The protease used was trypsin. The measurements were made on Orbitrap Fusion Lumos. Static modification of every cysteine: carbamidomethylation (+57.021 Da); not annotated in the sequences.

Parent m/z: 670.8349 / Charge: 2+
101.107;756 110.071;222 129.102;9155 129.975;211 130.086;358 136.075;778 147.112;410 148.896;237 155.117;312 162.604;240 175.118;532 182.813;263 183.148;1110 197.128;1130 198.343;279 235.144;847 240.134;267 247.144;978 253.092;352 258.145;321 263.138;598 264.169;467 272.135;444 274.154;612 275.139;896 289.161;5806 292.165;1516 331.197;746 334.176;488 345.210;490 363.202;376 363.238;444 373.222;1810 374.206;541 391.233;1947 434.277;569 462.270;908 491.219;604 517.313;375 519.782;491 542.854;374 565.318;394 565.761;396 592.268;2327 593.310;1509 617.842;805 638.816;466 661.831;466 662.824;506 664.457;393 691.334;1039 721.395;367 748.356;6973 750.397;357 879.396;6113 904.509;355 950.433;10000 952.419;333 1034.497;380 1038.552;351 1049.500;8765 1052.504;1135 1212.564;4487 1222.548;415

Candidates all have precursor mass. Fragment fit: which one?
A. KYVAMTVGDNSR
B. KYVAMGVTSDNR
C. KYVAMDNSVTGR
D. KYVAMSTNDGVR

B fits best. Matches among the b and y ions: 11 for A, 15 for B, 10 for C and 10 for D.

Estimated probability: 99%
Matched peaks:
y9	950.433
y10	1049.500
y7	748.356
y8	879.396
y2	289.161
y11	1212.564
y5	592.268
b3	391.233
b3-H2O	373.222
b2	292.165
b5	593.310
b10	1052.504
y6	691.334
b4	462.270
b2-NH3	275.139
int(YV-CO)	235.144
immonium Y	136.075
a1	101.107
b2-H2O	274.154
y4	491.219
int(YV)	263.138
a4	434.277
b3-NH3	374.206
y1	175.118
int(YVA)	334.176
a2	264.169
prec-H2O(2+)	661.831
y2-NH3	272.135
a3	363.238
a5	565.318
b10-H2O	1034.497
int(GVT)	258.145
int(GVT-H2O)	240.134